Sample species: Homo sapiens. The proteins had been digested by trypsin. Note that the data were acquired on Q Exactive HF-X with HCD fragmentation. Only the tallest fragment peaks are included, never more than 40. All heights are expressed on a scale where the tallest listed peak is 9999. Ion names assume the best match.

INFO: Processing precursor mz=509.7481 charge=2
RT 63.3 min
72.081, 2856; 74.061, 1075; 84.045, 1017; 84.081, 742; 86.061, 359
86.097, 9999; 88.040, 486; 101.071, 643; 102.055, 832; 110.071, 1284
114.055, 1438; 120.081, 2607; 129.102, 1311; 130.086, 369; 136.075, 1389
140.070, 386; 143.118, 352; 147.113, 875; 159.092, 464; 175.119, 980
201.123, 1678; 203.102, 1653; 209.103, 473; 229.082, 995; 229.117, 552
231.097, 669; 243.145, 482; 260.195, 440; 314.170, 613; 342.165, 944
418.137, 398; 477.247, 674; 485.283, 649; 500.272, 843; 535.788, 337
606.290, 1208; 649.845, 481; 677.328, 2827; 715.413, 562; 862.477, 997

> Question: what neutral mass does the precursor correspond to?
Neutral mass: 1017.482 Da; formula: (m/z − 1.00728) × 2.

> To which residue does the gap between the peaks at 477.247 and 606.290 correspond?
Subtraction gives 129.043, which matches the residue mass of glutamate (E) (129.043).

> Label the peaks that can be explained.
147.11: y(1) | 260.20: y(2) | 477.25: y(4) | 606.29: y(5) | 677.33: y(6) | 114.06: b(1) | 229.08: b(2) | 342.17: b(3) | 129.10: y(1)-H2O | 130.09: y(1)-NH3 | 86.06: a(1) | 314.17: a(3) | 201.12: internal DL-CO | 229.12: internal DL | 418.14: internal AECN | 84.05: immonium E-H2O | 84.08: immonium K-NH3 | 86.10: immonium L/I | 88.04: immonium D | 102.06: immonium E

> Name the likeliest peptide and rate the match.
[Acetyl]-ADLAECNIK (prob. 0.99)

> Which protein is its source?
Kinesin-1 heavy chain (KIF5B, P33176), residues 2 to 10.

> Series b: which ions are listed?
b1, b2 and b3.

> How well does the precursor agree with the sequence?
The deviation from the calculated m/z of 509.7473 is +1.5 ppm.

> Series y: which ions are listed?
y1, y2, y4, y5 and y6.